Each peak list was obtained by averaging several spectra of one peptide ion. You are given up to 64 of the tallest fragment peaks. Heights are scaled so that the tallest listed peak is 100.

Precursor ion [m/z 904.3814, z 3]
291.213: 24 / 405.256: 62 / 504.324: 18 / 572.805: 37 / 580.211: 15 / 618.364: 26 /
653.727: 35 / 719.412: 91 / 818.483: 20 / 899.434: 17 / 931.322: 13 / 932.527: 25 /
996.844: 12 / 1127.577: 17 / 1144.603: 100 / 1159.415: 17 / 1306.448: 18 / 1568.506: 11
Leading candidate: [+144.1021]-YMM[+15.9949]DDDNNM[+15.9949]M[+15.9949]NPDNVTNVNK[+144.1021]
Reliability: 55%
Close rivals: [+144.1021]-YM[+15.9949]MDDDNNM[+15.9949]M[+15.9949]NPDNVTNVNK[+144.1021] - 45%
Labelled peaks, taking the likeliest candidate:
291.213: 24 y1+ / 405.256: 62 y2+ / 504.324: 18 y3+ / 572.805: 37 y9++ / 580.211: 15 ? / 618.364: 26 y4+ /
653.727: 35 ? / 719.412: 91 y5+ / 818.483: 20 y6+ / 899.434: 17 ? / 931.322: 13 b6+ / 932.527: 25 y7+ /
996.844: 12 ? / 1127.577: 17 y9-NH3+ / 1144.603: 100 y9+ / 1159.415: 17 b8+ / 1306.448: 18 b9+ / 1568.506: 11 ?

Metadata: The sample analysed here came from Plasmodium falciparum. Fragmentation used: HCD.